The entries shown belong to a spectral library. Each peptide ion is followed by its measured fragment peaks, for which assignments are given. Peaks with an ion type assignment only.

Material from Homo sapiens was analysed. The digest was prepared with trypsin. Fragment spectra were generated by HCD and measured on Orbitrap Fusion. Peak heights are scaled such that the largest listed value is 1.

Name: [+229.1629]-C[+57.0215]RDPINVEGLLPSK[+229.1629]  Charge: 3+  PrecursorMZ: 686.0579
{"mz": 1383.713, "int": 0.056} (b(10))
{"mz": 1355.720, "int": 0.097} (a(10))
{"mz": 1270.633, "int": 0.151} (b(9))
{"mz": 1213.617, "int": 0.115} (b(8))
{"mz": 985.496, "int": 0.080} (b(6))
{"mz": 972.582, "int": 0.051} (y(7))
{"mz": 968.478, "int": 0.054} (b(6)-NH3)
{"mz": 843.555, "int": 0.085} (y(6))
{"mz": 692.367, "int": 0.202} (b(10)²⁺)
{"mz": 673.446, "int": 0.182} (y(4))
{"mz": 661.327, "int": 0.130} (b(3))
{"mz": 644.292, "int": 0.092} (b(3)-NH3)
{"mz": 635.822, "int": 0.553} (b(9)²⁺)
{"mz": 607.310, "int": 0.224} (b(8)²⁺)
{"mz": 560.358, "int": 1.000} (y(3))
{"mz": 542.792, "int": 0.100} (b(7)²⁺)
{"mz": 493.255, "int": 0.325} (b(6)²⁺)
{"mz": 463.308, "int": 0.291} (y(2))
{"mz": 376.275, "int": 0.596} (y(1))
{"mz": 331.166, "int": 0.170} (b(3)²⁺)
{"mz": 280.682, "int": 0.186} (y(3)²⁺)
{"mz": 230.170, "int": 0.877} (tag ion)
Confidence: near certain

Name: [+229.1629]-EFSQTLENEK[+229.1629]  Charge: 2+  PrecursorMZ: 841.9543
{"mz": 1324.692, "int": 0.122} (y(9))
{"mz": 1178.595, "int": 0.162} (b(8))
{"mz": 1177.625, "int": 0.117} (y(8))
{"mz": 1090.596, "int": 0.053} (y(7))
{"mz": 1064.545, "int": 0.189} (b(7))
{"mz": 1036.557, "int": 0.045} (a(7))
{"mz": 962.539, "int": 0.156} (y(6))
{"mz": 935.501, "int": 0.155} (b(6))
{"mz": 907.513, "int": 0.055} (a(6))
{"mz": 861.495, "int": 0.178} (y(5))
{"mz": 833.442, "int": 0.095} (parent-NH3²⁺)
{"mz": 822.420, "int": 0.259} (b(5))
{"mz": 804.408, "int": 0.058} (b(5)-H2O)
{"mz": 794.429, "int": 0.061} (a(5))
{"mz": 748.402, "int": 0.208} (y(4))
{"mz": 721.370, "int": 0.223} (b(4))
{"mz": 703.362, "int": 0.038} (b(4)-H2O)
{"mz": 693.373, "int": 0.100} (a(4))
{"mz": 619.359, "int": 0.202} (y(3))
{"mz": 593.312, "int": 0.153} (b(3))
{"mz": 565.316, "int": 0.063} (a(3))
{"mz": 506.281, "int": 0.211} (b(2))
{"mz": 505.316, "int": 0.109} (y(2))
{"mz": 478.287, "int": 0.102} (a(2))
{"mz": 376.275, "int": 0.361} (y(1))
{"mz": 359.212, "int": 0.422} (b(1))
{"mz": 331.218, "int": 0.222} (a(1))
{"mz": 230.170, "int": 1.000} (tag ion)
Confidence: near certain

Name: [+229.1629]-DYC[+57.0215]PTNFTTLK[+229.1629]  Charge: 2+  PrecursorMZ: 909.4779
{"mz": 1473.746, "int": 0.060} (y(10))
{"mz": 1329.604, "int": 0.060} (b(9))
{"mz": 1310.685, "int": 0.073} (y(9))
{"mz": 1228.550, "int": 0.079} (b(8))
{"mz": 1150.663, "int": 0.311} (y(8))
{"mz": 1133.635, "int": 0.040} (y(8)-NH3)
{"mz": 1127.502, "int": 0.119} (b(7))
{"mz": 1099.511, "int": 0.073} (a(7))
{"mz": 1053.617, "int": 0.053} (y(7))
{"mz": 980.431, "int": 0.233} (b(6))
{"mz": 866.390, "int": 0.078} (b(5))
{"mz": 691.455, "int": 0.208} (y(4))
{"mz": 668.289, "int": 0.527} (b(3))
{"mz": 640.294, "int": 0.402} (a(3))
{"mz": 590.405, "int": 0.232} (y(3))
{"mz": 508.258, "int": 0.300} (b(2))
{"mz": 489.359, "int": 0.221} (y(2))
{"mz": 480.264, "int": 0.215} (a(2))
{"mz": 460.216, "int": 0.043} (internal PTNF)
{"mz": 376.275, "int": 0.578} (y(1))
{"mz": 345.196, "int": 0.585} (b(1))
{"mz": 313.149, "int": 0.067} (internal PTN)
{"mz": 230.169, "int": 1.000} (tag ion)
{"mz": 136.076, "int": 0.077} (imm(Y))
{"mz": 120.080, "int": 0.053} (imm(F))
Confidence: near certain

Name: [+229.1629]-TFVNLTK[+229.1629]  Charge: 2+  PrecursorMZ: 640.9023
{"mz": 950.581, "int": 0.188} (y(6))
{"mz": 905.528, "int": 0.080} (b(6))
{"mz": 803.517, "int": 0.171} (y(5))
{"mz": 704.449, "int": 0.290} (y(4))
{"mz": 691.396, "int": 0.376} (b(4))
{"mz": 687.420, "int": 0.067} (y(4)-NH3)
{"mz": 632.390, "int": 0.048} (parent-NH3²⁺)
{"mz": 631.891, "int": 0.046} (parent-H2O²⁺)
{"mz": 590.405, "int": 0.160} (y(3))
{"mz": 577.354, "int": 0.231} (b(3))
{"mz": 549.359, "int": 0.110} (a(3))
{"mz": 478.282, "int": 0.348} (b(2))
{"mz": 477.323, "int": 0.301} (y(2))
{"mz": 460.272, "int": 0.047} (b(2)-H2O)
{"mz": 450.289, "int": 0.083} (a(2))
{"mz": 376.275, "int": 0.368} (y(1))
{"mz": 331.217, "int": 0.365} (b(1))
{"mz": 303.223, "int": 0.144} (a(1))
{"mz": 230.169, "int": 1.000} (tag ion)
{"mz": 120.080, "int": 0.118} (imm(F))
Confidence: near certain